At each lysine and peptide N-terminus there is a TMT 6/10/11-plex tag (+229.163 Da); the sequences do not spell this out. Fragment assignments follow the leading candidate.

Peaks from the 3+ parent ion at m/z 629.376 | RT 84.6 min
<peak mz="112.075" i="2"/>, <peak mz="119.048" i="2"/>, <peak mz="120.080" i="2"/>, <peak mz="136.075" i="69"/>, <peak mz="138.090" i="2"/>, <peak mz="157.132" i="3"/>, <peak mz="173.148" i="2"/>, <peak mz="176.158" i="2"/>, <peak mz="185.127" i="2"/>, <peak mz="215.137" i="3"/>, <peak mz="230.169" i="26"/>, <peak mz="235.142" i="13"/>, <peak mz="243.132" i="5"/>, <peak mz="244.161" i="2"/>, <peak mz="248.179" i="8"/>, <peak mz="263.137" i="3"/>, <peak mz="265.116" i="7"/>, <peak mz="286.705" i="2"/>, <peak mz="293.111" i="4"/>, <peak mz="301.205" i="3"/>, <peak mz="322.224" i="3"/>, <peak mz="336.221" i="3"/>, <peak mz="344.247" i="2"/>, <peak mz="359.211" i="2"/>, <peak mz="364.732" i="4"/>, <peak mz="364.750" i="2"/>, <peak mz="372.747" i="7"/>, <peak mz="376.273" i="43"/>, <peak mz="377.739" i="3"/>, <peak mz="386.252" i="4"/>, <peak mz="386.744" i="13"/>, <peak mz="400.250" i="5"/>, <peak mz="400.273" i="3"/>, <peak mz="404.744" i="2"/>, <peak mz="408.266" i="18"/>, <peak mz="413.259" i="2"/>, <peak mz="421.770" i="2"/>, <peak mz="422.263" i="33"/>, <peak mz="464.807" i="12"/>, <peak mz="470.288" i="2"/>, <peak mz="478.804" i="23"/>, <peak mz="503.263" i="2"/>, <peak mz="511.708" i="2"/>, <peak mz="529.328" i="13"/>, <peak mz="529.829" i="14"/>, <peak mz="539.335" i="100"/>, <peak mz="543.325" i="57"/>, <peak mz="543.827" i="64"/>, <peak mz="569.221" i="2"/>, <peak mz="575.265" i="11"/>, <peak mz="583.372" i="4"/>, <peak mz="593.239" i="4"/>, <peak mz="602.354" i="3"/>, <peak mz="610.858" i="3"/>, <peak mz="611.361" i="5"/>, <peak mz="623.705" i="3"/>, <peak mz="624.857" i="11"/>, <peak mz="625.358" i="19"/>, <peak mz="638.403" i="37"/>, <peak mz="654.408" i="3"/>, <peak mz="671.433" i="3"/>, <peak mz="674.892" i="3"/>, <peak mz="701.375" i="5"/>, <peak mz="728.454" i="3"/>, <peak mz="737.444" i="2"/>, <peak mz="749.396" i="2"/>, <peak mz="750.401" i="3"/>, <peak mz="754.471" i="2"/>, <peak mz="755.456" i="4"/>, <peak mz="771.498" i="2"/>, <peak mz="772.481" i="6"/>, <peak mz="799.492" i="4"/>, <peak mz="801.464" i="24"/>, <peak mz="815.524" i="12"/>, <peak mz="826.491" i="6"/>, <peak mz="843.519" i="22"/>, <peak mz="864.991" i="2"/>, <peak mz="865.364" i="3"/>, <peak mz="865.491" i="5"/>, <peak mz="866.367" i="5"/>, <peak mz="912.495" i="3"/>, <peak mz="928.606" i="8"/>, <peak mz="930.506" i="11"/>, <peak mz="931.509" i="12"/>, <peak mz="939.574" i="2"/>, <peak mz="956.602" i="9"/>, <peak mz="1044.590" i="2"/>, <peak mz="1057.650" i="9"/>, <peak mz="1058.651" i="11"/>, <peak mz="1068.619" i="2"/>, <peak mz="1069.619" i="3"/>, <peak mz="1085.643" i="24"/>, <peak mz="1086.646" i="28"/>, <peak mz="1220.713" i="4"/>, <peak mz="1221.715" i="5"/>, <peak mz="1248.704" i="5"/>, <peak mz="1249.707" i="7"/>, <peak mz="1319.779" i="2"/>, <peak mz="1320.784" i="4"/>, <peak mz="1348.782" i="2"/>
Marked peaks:
Y immonium 136.075
int IA-CO 157.132
int IA 185.127
int TI 215.137
cleaved tag 230.169
int YV-CO 235.142
int LE 243.132
b2^2+ 244.161
int YV 263.137
int EY-CO 265.116
int EY 293.111
b4^2+ 336.221
y1 376.273
b5-H2O^2+ 377.739
b5^2+ 386.744
b6-H2O^2+ 413.259
b6^2+ 422.263
b2-NH3 470.288
b7^2+ 478.804
y2 539.335
b8^2+ 543.325
b8^2+ isotope 543.827
b3-NH3 583.372
b9^2+ 624.857
y3 638.403
b4-NH3 654.408
b4 671.433
b5-H2O 754.471
b5-NH3 755.456
b5 772.481
y4 801.464
a6 815.524
b6-NH3 826.491
b6 843.519
y5-H2O 912.495
a7 928.606
y5 930.506
y5 isotope 931.509
b7-NH3 939.574
b7 956.602
a8 1057.650
a8 isotope 1058.651
b8-NH3 1068.619
b8-NH3 isotope 1069.619
b8 1085.643
b8 isotope 1086.646
a9 1220.713
a9 isotope 1221.715
b9 1248.704
b9 isotope 1249.707
First choice: RTIATALEYVYK [99%]
Elemental formula: C82[13C]8H146N18[15N]2O23
Intensity explained: 77%
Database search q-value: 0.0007
Protein match: Biogenesis of lysosome-related organelles complex 1 subunit 1 (BLOC1S1, P78537)
Position in protein: 134-145
Organism: Homo sapiens
Precursor neutral mass: 1885.106 Da
Termini: one end was not made by the enzyme
Stretches of unproven order: R1-T2, I3-A4

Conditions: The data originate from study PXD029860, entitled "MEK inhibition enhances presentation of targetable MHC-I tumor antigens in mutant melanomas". Sample species: Homo sapiens. The study asks how MEK inhibition changes the repertoire of MHC-I-presented peptides in NRAS or BRAF mutant melanoma cell lines. Quantitative immunopeptidomics, with ubiquitination and protein expression profiling, compared MEK inhibitor-treated cells with controls to find upregulated tumor antigens that can then be targeted with pMHC-specific T cell engagers and antibody drug conjugates. Experimental condition: strain: SK-MEL-28; material: melanoma cells. Digestion was done with trypsin. Instrument: Orbitrap Exploris 480, HCD.